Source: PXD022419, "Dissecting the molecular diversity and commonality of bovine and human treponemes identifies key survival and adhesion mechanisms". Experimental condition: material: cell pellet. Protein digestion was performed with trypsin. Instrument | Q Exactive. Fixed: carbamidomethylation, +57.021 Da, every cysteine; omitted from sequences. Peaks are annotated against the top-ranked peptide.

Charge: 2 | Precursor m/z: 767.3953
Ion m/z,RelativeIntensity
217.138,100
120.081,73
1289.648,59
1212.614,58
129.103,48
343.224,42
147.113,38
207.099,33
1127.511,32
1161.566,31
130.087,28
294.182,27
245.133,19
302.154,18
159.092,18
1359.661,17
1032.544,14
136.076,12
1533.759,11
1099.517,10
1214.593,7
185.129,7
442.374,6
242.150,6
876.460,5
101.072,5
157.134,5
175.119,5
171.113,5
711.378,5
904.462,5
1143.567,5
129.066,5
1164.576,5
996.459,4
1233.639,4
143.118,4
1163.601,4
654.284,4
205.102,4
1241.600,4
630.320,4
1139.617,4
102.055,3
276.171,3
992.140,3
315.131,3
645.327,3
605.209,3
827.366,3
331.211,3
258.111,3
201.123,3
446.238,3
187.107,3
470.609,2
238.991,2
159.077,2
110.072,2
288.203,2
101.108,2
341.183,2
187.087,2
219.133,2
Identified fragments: no ion series assigned
Top hit: no reliable match
Precursor neutral mass: 1532.776 Da